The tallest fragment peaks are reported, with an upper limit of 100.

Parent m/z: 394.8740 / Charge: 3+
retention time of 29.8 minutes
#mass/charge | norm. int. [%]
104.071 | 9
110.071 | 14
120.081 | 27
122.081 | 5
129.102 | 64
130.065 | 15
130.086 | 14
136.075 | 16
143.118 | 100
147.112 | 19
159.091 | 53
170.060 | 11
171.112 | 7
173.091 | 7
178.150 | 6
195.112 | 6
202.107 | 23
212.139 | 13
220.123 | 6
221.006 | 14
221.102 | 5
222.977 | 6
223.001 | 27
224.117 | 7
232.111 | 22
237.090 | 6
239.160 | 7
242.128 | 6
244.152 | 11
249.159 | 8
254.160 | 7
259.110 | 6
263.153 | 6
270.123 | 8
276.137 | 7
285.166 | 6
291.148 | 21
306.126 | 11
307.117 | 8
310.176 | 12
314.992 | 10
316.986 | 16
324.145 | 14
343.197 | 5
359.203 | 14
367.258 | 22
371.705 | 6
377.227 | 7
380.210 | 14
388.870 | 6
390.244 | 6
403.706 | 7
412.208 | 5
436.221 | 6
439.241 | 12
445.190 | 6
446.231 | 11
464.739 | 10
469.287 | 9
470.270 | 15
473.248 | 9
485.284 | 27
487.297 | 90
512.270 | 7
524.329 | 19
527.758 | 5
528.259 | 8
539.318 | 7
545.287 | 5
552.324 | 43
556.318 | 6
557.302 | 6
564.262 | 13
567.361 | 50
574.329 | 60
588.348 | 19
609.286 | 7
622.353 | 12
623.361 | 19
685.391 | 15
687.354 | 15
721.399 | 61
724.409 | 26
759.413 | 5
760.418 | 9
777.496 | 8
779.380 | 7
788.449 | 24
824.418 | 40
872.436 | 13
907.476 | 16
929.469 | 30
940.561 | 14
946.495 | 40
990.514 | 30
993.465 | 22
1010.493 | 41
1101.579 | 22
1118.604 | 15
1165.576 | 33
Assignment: KM[Oxidation]WFSPRSK (0.99)
Modifications: oxidation on M2 | Chemical formula: C54H83N15O13S | Theoretical neutral mass: 1181.6015 Da | Matched intensity: 31% | Bond coverage: 7 of 8 | Protein match: BRCA1-associated RING domain protein 1 (BARD1, Q99728) | Stretches of unproven order: R7-S8
Peak labels: 120.081 imm F | 129.102 y1-H2O+ | 130.086 y1-NH3+ | 147.112 y1+ | 159.091 imm W | 212.139 b2-CH4SO+ | 244.152 y4++ | 259.110 b2-NH3+ | 276.137 b2+ | 388.870 prec-H2O+++ | 390.244 y3+ | 445.190 b3-NH3+ | 469.287 y4-H2O+ | 470.270 y4-NH3+ | 487.297 y4+ | 527.758 y8++ | 545.287 b4-CH4SO+ | 556.318 y5-H2O+ | 557.302 y5-NH3+ | 574.329 y5+ | 609.286 b4+ | 721.399 y6+ | 907.476 y7+ | 990.514 y8-CH4SO+

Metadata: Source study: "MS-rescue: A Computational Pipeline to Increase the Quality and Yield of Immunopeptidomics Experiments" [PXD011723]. The sample was prepared from Homo sapiens. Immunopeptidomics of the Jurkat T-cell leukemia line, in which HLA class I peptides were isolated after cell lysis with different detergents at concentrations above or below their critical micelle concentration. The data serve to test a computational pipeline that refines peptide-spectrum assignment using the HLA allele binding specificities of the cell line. Sample details: strain: Jurkat; material: cells; health: T-cell acute lymphoblastic leukemia; treatment: lysis with sodium deoxycholate; dose: 0.25% (w/v); extract: HLA class I immunoprecipitation (W6/32); fraction: pooled odd fractions. Peptides analyzed as is, no protease digest. The experiment used Orbitrap Fusion Lumos as its mass spectrometer.